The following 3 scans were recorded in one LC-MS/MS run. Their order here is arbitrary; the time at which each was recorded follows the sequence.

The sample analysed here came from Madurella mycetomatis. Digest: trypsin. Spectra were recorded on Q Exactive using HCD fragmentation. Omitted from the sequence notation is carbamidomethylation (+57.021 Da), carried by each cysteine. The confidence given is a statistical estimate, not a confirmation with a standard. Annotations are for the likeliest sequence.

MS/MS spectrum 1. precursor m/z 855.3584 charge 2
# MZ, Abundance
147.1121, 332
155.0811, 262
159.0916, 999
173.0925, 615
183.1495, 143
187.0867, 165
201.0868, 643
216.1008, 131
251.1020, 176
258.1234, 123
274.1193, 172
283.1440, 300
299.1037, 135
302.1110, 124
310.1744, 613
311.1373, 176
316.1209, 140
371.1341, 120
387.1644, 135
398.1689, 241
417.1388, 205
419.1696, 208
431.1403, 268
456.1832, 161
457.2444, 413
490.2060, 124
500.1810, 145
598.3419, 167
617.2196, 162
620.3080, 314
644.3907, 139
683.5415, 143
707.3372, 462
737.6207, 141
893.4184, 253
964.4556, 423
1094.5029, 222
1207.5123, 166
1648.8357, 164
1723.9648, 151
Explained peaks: y1 +K 147.1121 | y2 +Y 310.1744 | y3 +F 457.2444 | y4 +Y 620.3080 | y5 +S 707.3372 | y6 +W 893.4184 | y7 +A 964.4556 | b2 +AE 201.0868 | b4 +DD 431.1403 | b5 +W 617.2196 | a2 173.0925 | int. SY 251.1020 | int. AW 258.1234 | int. WS 274.1193 | int. YF-CO 283.1440 | int. DW 302.1110 | int. YF 311.1373 | int. WEA 387.1644 | int. SYF 398.1689 | int. DDW 417.1388 | imm. W 159.0916
Candidate peptides:
  AEDDWEAWSYFYK (high, 99%)
RT: 78.5 min

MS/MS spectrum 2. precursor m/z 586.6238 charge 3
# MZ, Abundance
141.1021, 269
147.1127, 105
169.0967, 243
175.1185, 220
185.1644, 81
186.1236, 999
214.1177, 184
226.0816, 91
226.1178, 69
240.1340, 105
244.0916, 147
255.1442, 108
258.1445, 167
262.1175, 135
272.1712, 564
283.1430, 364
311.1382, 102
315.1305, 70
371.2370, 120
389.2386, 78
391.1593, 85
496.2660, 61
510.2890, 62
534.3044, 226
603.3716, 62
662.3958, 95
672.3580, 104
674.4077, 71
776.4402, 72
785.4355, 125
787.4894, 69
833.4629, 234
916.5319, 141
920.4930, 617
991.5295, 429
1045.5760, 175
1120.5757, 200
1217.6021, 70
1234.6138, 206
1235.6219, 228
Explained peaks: y1 +R 175.1185 | y2 +P 272.1712 | y3 +V 371.2370 | y3(2+) 186.1236 | y4 +Y 534.3044 | y5 +K 662.3958 | y6 +N 776.4402 | y7 +G 833.4629 | y8 +S 920.4930 | y9 +A 991.5295 | y9(2+) 496.2660 | y10 +E 1120.5757 | y11 +N 1234.6138 | b2 +NV 214.1177 | y2-NH3 255.1442 | int. NE-H2O 226.0816 | int. NE 244.0916 | int. FN 262.1175 | int. YF-CO 283.1430 | int. YF 311.1382 | int. NEA 315.1305 | int. FNE 391.1593 | y11 M+1 1235.6219
Candidate peptides:
  NVYFNEASGNKYVPR (high, 99%)
RT: 30.7 min

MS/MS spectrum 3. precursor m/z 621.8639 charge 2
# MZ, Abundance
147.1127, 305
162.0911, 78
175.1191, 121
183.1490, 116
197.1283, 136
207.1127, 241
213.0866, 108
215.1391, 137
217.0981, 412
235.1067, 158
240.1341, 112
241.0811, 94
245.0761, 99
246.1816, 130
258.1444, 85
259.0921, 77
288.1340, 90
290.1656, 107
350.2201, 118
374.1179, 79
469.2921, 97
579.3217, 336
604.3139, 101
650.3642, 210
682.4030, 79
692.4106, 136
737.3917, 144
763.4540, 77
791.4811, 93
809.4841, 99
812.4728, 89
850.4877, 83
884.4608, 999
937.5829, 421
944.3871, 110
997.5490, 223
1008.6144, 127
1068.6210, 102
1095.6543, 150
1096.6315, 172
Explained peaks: y1 +K 147.1127 | y2 +V 246.1816 | y8 937.5829 | y8(2+) 469.2921 | y9 +A 1008.6144 | y10 +S 1095.6543 | b2 +FS 235.1067 | b8 884.4608 | b9 +I 997.5490 | b10 +V 1096.6315 | b2-H2O 217.0981 | b3-H2O 288.1340 | a2 207.1127 | a10 1068.6210 | int. PD 213.0866 | int. PIRPD 579.3217 | int. PIRPDI 692.4106
Candidate peptides:
  FSAPIRPDIVK (high, 99%)
RT: 34.4 min